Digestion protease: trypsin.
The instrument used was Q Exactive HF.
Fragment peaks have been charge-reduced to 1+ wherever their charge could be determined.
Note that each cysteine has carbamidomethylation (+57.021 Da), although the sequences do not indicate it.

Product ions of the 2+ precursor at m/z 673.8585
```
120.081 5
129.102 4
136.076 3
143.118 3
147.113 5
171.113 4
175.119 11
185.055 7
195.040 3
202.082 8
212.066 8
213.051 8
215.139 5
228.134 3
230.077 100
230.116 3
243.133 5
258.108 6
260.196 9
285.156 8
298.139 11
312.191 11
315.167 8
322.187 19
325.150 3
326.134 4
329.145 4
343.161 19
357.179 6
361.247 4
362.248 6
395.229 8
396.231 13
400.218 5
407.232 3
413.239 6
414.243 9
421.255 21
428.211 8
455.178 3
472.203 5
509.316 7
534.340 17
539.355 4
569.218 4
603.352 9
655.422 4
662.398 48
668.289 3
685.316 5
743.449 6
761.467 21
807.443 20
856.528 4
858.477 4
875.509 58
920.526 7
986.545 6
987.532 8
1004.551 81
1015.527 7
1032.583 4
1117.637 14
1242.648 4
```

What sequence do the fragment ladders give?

The precursor sits at m/z 673.8585 with charge 2+, so the neutral mass is 1345.702 Da.

In the y series, reading runs from the C-terminus and begins at water plus a proton (19.018):
y1 175.119: +156.101 = R
y2 322.187: +147.068 = F
y3 421.255: +99.068 = V
y4 534.340: +113.085 = L/I
y5 662.398: +128.058 = Q
y6 761.467: +99.069 = V
y7 875.509: +114.042 = N
y8 1004.551: +129.042 = E
y9 1117.637: +113.086 = L/I
The last y ion falls 229.07 short of MH+, which corresponds to a gap (could be D + N, in either order)

b series, read from the N-terminus, beginning at a proton (1.007):
b2 230.077: +229.070 = a gap (could be D + N, in either order)
b3 343.161: +113.084 = L/I
b4 472.203: +129.042 = E
b6 685.316: +213.113 = a gap (could be G + R, or N + V, in either order)

That gives {229.070}LENVQLVFR; these steps do not settle the rest. I and L are not distinguished.

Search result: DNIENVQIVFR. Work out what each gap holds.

DN weighs 229.070, for the gap of 229.070.
Calculated mass 1345.699 Da; observed 1345.702 Da.

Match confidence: high
Ions assigned: 120.08 is F immonium; 175.12 is y1; 202.08 is a2; 212.07 is b2-H2O; 213.05 is b2-NH3; 215.14 is internal IE-CO; 228.13 is internal NI; 230.08 is b2; 243.13 is internal IE; 315.17 is a3; 322.19 is y2; 325.15 is b3-H2O; 326.13 is b3-NH3; 343.16 is b3; 357.18 is internal NIE; 421.26 is y3; 455.18 is b4-NH3; 472.20 is b4; 534.34 is y4; 569.22 is b5-NH3; 662.40 is y5; 668.29 is b6-NH3; 685.32 is b6; 761.47 is y6; 858.48 is y7-NH3; 875.51 is y7; 986.55 is y8-H2O; 987.53 is y8-NH3; 1004.55 is y8; 1117.64 is y9